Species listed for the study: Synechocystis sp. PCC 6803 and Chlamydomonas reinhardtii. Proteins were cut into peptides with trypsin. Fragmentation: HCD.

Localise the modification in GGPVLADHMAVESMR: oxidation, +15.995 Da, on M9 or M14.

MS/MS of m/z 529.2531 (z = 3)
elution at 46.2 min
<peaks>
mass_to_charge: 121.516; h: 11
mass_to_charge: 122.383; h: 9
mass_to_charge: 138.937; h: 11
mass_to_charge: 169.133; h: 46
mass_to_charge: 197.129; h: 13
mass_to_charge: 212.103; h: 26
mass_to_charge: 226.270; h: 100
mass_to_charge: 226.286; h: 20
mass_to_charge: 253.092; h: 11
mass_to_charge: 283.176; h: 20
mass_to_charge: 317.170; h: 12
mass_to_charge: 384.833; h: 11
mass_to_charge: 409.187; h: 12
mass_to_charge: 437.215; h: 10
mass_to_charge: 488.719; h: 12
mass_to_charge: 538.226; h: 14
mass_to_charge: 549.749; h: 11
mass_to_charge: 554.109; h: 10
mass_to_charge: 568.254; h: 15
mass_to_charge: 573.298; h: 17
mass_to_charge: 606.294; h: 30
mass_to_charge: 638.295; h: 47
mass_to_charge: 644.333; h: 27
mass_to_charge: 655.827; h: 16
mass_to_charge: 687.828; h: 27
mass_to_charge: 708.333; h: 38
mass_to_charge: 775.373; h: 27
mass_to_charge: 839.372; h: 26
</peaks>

Judged by y3 at 409.187, y4 at 538.226 and y6 at 708.333, the fit is to M14 and not to M9. The modification is placed on M14, which gives GGPVLADHMAVESM[Oxidation]R.

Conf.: 99%
What each peak is: y3 (409.187) | y4 (538.226) | y6 (708.333) | y7 (839.372) | y8^2 (488.719) | y11^2 (638.295) | y12^2 (687.828) | b3 (212.103) | y5-CH4SO (573.298) | y6-CH4SO (644.333) | y7-CH4SO (775.373) | y11-CH4SO^2 (606.294) | y12-CH4SO^2 (655.827) | internal LADH (437.215)